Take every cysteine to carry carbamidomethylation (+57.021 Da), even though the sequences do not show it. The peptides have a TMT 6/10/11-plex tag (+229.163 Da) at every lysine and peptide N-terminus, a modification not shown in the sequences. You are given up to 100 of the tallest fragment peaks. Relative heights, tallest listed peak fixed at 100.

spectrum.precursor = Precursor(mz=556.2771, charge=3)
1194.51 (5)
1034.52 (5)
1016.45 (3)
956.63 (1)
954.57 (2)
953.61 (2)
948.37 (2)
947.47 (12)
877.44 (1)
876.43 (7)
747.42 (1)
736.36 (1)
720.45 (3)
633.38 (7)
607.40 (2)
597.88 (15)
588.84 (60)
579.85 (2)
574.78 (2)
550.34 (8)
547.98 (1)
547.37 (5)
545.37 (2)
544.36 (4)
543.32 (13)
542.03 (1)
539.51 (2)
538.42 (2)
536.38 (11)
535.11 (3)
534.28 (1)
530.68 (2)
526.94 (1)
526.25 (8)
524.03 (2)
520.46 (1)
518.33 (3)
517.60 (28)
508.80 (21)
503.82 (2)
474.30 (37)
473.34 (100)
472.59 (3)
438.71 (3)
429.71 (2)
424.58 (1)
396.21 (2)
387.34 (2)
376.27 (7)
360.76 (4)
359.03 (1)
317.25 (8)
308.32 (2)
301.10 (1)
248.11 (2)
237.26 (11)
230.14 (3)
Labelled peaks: 237.26 -> y2^2 | 317.25 -> y3^2 | 360.76 -> y4^2 | 376.27 -> y1 | 387.34 -> y5-18^2 | 396.21 -> y5^2 | 429.71 -> b5-18^2 | 438.71 -> b5^2 | 473.34 -> y2 | 508.80 -> b7-18^2 | 517.60 -> b7^2 | 550.34 -> p-18^3 | 588.84 -> b8-18^2 | 597.88 -> b8^2 | 633.38 -> y3 | 720.45 -> y4 | 747.42 -> b4 | 876.43 -> b5 | 877.44 -> b5 13C | 947.47 -> b6 | 948.37 -> b6 13C | 1016.45 -> b7-18 | 1034.52 -> b7 | 1194.51 -> b8
Peptide matches:
- EWDSEASCPK, 99%
Modifications: only the fixed ones
Precursor mass error: +1.2 ppm
Explained intensity: 72%
Cleavages seen: 6 of 9
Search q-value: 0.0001
Species: Homo sapiens
Neutral mass: 1665.809 Da
Residues whose order the peaks leave open: E1-S4

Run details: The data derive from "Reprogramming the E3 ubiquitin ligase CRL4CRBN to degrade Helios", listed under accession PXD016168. The sample comes from Homo sapiens. Enzyme used for proteolysis: trypsin. Spectra from Orbitrap Fusion Lumos, fragmentation method CID. MS2 resolution: low (0.5 m/z tolerance).